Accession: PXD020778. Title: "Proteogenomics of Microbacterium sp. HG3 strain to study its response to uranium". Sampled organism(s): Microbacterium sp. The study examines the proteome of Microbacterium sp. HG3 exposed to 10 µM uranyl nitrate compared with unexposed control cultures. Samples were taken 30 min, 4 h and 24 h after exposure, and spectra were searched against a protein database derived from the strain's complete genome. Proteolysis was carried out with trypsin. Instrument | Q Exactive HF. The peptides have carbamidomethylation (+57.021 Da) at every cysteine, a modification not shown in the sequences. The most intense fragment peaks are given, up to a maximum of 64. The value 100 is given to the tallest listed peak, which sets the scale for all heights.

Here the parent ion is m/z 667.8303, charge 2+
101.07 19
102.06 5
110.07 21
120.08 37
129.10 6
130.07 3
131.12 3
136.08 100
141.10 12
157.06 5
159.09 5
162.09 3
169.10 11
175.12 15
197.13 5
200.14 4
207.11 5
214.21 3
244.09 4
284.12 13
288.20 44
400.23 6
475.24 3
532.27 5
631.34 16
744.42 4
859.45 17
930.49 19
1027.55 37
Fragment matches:
imm. E: 102.06
imm. Y: 136.08
int. PA-CO: 141.10
int. PA: 169.10
y1: 175.12
int. PAD: 284.12
y2: 288.20
y4: 532.27
y5: 631.34
y6: 744.42
y7: 859.45
y8: 930.49
y9: 1027.55
Proposed sequence: GSYPADIVEDIR (prob. 0.99)
Mods: none; Elemental formula: C58H91N15O21; Calculated mass: 1333.6514 Da; Explained intensity: 69%; Bonds covered: 8 of 11; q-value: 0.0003; Observed mass: 1333.646 Da; Residues whose order the peaks leave open: G1-Y3, E9-D10